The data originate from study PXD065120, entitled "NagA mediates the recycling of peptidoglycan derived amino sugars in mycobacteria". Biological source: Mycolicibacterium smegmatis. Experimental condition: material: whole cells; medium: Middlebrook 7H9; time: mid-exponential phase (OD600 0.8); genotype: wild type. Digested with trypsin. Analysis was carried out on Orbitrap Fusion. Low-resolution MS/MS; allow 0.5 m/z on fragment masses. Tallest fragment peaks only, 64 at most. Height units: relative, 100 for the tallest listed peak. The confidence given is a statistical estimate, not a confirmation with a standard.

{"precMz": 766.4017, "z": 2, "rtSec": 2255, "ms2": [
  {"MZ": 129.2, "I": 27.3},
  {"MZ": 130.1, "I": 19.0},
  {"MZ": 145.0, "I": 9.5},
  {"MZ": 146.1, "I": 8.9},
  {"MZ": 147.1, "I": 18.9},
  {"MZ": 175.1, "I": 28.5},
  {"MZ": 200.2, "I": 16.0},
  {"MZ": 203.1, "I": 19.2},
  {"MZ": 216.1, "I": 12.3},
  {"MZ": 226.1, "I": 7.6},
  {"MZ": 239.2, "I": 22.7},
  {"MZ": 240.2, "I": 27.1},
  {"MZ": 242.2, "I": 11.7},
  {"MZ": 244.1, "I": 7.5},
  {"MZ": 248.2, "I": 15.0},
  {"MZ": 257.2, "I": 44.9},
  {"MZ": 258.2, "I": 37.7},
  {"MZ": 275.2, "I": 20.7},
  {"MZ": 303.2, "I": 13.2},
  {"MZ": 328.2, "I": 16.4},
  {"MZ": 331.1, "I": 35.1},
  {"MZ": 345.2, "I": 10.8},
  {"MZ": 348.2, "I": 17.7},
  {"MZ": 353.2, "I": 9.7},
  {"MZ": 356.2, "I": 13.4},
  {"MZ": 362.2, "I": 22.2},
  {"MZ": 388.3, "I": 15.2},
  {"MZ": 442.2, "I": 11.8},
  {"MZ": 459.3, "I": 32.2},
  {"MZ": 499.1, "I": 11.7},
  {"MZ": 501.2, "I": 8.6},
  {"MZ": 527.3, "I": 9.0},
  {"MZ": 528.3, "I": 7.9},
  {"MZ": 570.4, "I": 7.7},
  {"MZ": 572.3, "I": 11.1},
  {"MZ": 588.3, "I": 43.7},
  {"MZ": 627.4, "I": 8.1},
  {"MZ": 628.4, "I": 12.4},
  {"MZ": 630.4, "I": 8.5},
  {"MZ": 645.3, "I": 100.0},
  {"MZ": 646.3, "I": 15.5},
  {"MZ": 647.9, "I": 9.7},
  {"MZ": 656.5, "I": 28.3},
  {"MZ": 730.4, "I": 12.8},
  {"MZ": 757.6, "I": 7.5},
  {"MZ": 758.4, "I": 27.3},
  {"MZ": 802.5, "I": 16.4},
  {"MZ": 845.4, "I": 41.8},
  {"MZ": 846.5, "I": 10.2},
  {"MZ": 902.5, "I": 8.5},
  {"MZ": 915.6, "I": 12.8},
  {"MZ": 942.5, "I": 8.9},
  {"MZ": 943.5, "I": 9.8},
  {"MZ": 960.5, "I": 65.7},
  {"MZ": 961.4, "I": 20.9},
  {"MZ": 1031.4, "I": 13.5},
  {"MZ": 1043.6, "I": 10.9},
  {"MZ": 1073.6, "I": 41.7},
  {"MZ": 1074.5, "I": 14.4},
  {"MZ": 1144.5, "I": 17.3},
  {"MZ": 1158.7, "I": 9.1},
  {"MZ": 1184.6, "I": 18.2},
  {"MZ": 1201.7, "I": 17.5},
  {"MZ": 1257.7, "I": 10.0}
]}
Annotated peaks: 129.2 [y1-18], 145.0 [b2], 147.1 [y1], 216.1 [b3], 257.2 [y2-18], 275.2 [y2], 303.2 [b4], 356.2 [b5-18], 388.3 [y3], 501.2 [y4], 630.4 [y5], 730.4 [b8], 757.6 [parent-18^2], 802.5 [y7], 902.5 [b10], 915.6 [y8], 1031.4 [b11], 1043.6 [y9], 1144.5 [b12], 1158.7 [y10], 1257.7 [b13]
Best hit: SGASADKLGDELIQK [confident, 99%]
Modified residues: none; Formula: C64H110N18O25; Monoisotopic mass: 1530.7890 Da; Source protein: AMP-dependent synthetase and ligase (MSMEI_5255, I7FS83); Residues: 545-559; Observed mass: 1530.789 Da; Order not shown by the fragments: S1-G2, G9-D10